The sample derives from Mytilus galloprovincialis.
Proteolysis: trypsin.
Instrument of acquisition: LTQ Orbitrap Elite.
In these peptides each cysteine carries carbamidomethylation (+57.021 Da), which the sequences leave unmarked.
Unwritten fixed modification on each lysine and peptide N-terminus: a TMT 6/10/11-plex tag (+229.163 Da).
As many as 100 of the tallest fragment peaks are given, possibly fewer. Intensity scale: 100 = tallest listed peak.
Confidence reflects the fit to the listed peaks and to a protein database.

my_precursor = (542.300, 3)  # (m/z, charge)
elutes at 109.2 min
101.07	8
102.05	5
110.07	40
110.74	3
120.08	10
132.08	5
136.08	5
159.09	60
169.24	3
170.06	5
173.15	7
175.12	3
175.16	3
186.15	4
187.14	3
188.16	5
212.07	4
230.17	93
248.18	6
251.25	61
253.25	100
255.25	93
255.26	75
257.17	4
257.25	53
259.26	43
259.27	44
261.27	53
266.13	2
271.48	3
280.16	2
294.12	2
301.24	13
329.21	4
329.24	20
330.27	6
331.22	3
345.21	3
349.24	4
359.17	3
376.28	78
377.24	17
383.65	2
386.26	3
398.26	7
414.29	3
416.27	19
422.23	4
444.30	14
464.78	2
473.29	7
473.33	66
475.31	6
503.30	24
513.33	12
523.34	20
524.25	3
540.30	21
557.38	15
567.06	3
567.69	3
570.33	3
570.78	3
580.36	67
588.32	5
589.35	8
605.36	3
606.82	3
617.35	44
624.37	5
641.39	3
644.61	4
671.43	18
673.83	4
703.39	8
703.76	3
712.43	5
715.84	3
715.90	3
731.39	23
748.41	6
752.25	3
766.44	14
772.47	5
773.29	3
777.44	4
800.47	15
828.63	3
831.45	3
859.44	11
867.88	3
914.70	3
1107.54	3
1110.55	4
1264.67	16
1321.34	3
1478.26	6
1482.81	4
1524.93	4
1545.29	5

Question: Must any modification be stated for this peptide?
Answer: The answer is no.

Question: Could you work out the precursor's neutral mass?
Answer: From (m/z − 1.00728) × 3 we get 1623.878 Da.

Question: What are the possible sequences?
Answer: VSSNNQWGFK
P(correct): 99%
Not ruled out: -

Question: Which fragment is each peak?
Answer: immonium Q at 101.07; immonium F at 120.08; immonium W at 159.09; intact tag at 230.17; a1 at 301.24; b1 at 329.24; y1 at 376.28; b2-H2O at 398.26; b2 at 416.27; a3 at 475.31; b3 at 503.30; y2 at 523.34; y3 at 580.36; a4 at 589.35; b4 at 617.35; a5 at 703.39; b5 at 731.39; y4 at 766.44; a6 at 831.45; b6 at 859.44

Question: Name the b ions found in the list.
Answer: b1, b2, b3, b4, b5 and b6.

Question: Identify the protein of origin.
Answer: Uncharacterized protein (MGAL_10B034270, A0A8B6H837), residues 77 to 86.